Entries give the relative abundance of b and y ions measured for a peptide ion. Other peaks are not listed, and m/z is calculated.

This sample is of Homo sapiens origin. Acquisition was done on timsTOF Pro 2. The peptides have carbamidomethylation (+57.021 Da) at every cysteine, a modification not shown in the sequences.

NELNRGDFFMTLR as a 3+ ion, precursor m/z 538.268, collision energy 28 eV
244.093	98	b2
334.183	392	y5^2
357.177	304	b3
389.251	598	y3
407.718	999	y6^2
520.291	842	y4
571.792	421	y9^2
627.321	274	b5
628.814	118	y10^2
667.360	548	y5
685.356	588	y11^2
799.369	235	b7
986.476	98	y8

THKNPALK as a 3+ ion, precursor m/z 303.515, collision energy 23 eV
239.114	505	b2
260.197	999	y2
331.234	540	y3
428.287	740	y4
481.252	118	b4
542.330	141	y5

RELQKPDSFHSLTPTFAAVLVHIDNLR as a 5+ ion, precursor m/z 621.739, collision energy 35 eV
286.151	289	b2
384.212	999	y6^2
399.235	599	b3
402.246	255	y3
490.288	533	y8^2
517.273	311	y4
527.294	266	b4
610.859	988	y11^2
619.817	122	b10^2
630.357	533	y5
655.389	200	b5
684.393	111	y12^2
767.416	111	y6
770.399	255	b13^2
866.484	289	y7
867.468	122	b7
979.568	766	y8
1002.555	566	y18^2
1367.779	144	y12

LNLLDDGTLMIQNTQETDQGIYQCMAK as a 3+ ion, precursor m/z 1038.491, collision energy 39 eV
341.218	413	b3
349.190	152	y3
454.302	130	b4
457.217	999	y7^2
509.221	543	y4
569.329	511	b5
607.271	445	y10^2
637.280	521	y5
657.794	445	y11^2
722.316	217	y12^2
741.378	152	b7
800.343	315	y6
836.869	554	y14^2
842.425	684	b8
913.427	597	y7
955.509	771	b9
957.920	630	y16^2
970.448	565	y8
1014.462	130	y17^2
1079.982	109	y18^2
1086.550	326	b10
1136.524	771	y19^2
1199.634	587	b11
1213.534	217	y10
1215.559	423	y21^2
1273.072	228	y22^2
1314.582	587	y11
1327.693	511	b12
1330.585	467	y23^2
1387.128	521	y24^2
1443.624	391	y12
1443.670	130	y25^2
1542.783	413	b14
1672.731	315	y14

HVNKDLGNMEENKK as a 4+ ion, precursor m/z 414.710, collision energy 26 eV
237.135	441	b2
240.140	801	b4^2
275.208	99	y2
297.653	432	b5^2
354.195	495	b6^2
382.706	621	b7^2
389.251	999	y3
439.728	387	b8^2
475.224	801	y8^2
518.293	801	y4
594.299	243	b5
647.336	756	y5
653.327	117	y11^2
691.312	639	b12^2
764.405	621	b7
778.376	243	y6
949.441	324	y8

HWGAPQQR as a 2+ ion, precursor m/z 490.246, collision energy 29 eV
324.146	699	b2
381.167	500	b3
452.204	371	b4
528.289	999	y4
599.326	371	y5
656.347	457	y6
805.374	157	b7
842.427	785	y7

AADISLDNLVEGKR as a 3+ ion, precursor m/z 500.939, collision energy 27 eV
258.108	190	b3
360.235	446	y3
489.278	999	y4
522.296	91	y9^2
565.812	966	y10^2
588.346	561	y5
622.354	91	y11^2
701.430	91	y6
800.378	512	b8
815.473	206	y7
913.463	339	b9
930.500	875	y8
1043.584	322	y9
1130.616	91	y10

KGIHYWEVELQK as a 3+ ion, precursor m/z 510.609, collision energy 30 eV
275.171	653	y2
388.255	333	y3
436.267	525	b4
457.730	999	b7^2
507.264	141	b8^2
517.298	371	y4
571.785	794	b9^2
599.330	666	b5
616.309	563	y9^2
616.366	320	y5
701.362	435	y11^2
745.409	692	y6
785.409	679	b6
914.452	448	b7
931.488	615	y7
1142.563	269	b9
1231.611	435	y9

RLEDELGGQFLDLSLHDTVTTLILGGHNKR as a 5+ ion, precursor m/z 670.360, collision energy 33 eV
378.698	640	b6^2
391.225	155	y7^2
399.235	271	b3
447.767	126	y8^2
514.262	912	b4
573.283	233	b10^2
611.337	262	y5
643.305	931	b5
668.359	921	y6
705.415	601	y13^2
756.389	126	b6
762.928	562	y14^2
781.443	999	y7
813.410	340	b7
831.458	194	y15^2
870.432	621	b8
888.000	242	y16^2
894.527	97	y8
931.516	145	y17^2
988.058	107	y18^2
998.490	466	b9
1007.611	349	y9
1108.659	271	y10
1145.559	301	b10
1209.706	359	y11
1409.822	262	y13

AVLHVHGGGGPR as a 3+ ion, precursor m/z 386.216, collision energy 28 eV
272.172	183	y2
319.162	156	y7^2
329.193	116	y3
329.195	47	b6^2
368.696	258	y8^2
386.215	118	y4
386.217	126	b8^2
421.256	63	b4
437.226	116	y9^2
443.236	327	y5
443.238	187	b10^2
500.258	999	y6
520.324	71	b5
637.316	53	y7
736.385	432	y8
873.444	20	y9
885.469	47	b10

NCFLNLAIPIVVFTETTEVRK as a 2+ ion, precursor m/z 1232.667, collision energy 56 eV
275.081	362	b2
303.214	649	y2
402.282	212	y3
422.149	125	b3
535.233	612	b4
632.373	874	y5
649.276	275	b5
762.360	575	b6
833.397	624	b7
862.463	312	y7
946.482	150	b8
1110.579	275	y9
1156.618	325	b10
1209.647	125	y10
1308.716	375	y11
1421.800	137	y12
1518.853	999	y13
1631.937	137	y14